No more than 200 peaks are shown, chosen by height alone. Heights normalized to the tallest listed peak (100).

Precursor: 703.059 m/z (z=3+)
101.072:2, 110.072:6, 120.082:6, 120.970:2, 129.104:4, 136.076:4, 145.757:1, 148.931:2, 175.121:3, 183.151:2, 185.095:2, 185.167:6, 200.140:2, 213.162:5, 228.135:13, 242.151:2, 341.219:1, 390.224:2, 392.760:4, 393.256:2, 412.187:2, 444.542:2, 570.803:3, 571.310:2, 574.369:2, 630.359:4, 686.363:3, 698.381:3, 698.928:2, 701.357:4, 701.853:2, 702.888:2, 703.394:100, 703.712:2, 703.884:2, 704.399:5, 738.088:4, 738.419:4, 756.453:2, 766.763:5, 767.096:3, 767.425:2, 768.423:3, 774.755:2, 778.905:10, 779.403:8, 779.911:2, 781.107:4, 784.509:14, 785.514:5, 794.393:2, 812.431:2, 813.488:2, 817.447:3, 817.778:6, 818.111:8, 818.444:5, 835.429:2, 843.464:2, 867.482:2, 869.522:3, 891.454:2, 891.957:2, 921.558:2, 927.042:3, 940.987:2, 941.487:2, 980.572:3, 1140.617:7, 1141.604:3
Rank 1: QVILEDVAVPAENVVGELGR
ID confidence: 0.90
Modifications: none
Chemical formula: C92H155N25O31
Cleavages seen: 7 of 19
Protein's organism: Acididesulfobacillus acetoxydans
Neutral mass: 2106.155 Da
Annotated peaks:
101.072 a1
175.121 y1
200.140 a2
228.135 b2
341.219 b3
412.187 int(PAEN)
570.803 y11 2+
571.310 y11 2+ isotope
630.359 y6
698.381 b6
843.464 y8
1140.617 y11

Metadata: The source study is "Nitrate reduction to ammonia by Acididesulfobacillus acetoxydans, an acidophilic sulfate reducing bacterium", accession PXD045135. Organism of origin: Acididesulfobacillus acetoxydans. The sample: strain: DSM 29876; material: cells; medium: anoxic basal medium with glycerol and yeast extract; time: mid-exponential phase; treatment: nitrate as electron acceptor (20 mM nitrate). Peptides were generated by digestion with trypsin. Instrument: Orbitrap Exploris 480, HCD.